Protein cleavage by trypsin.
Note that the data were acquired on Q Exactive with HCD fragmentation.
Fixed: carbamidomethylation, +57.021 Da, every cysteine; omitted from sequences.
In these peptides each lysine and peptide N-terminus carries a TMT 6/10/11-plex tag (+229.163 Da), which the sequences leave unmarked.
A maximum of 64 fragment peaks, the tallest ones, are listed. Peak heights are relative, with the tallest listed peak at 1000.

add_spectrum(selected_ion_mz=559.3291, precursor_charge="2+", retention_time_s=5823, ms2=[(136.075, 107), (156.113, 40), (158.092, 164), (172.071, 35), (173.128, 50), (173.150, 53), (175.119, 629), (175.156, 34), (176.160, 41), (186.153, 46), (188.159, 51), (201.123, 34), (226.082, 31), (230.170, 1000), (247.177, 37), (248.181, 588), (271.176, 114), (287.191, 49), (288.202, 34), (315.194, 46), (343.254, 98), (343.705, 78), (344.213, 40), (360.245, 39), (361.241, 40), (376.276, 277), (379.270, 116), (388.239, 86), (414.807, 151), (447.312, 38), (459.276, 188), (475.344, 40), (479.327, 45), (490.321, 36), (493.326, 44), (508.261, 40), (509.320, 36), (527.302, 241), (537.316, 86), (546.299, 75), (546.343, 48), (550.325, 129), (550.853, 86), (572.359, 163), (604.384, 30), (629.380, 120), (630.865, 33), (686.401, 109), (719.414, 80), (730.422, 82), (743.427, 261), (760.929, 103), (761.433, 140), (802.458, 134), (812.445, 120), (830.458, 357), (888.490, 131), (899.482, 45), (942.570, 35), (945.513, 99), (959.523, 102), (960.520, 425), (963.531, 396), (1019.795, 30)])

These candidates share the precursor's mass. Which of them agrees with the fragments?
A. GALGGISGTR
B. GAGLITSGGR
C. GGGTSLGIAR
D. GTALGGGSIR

D

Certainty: 99%
Fragment matches:
y1-NH3 158.09
internal GGG 172.07
y1 175.12
tag ion 230.17
y2-NH3 271.18
b1 287.19
y2 288.20
a2 360.25
b2 388.24
b3 459.28
y6 546.30
precursor-H2O²⁺ 550.33
b4 572.36
b5 629.38
b6 686.40
y8 730.42
b7 743.43
a8 802.46
b8-H2O 812.45
b8 830.46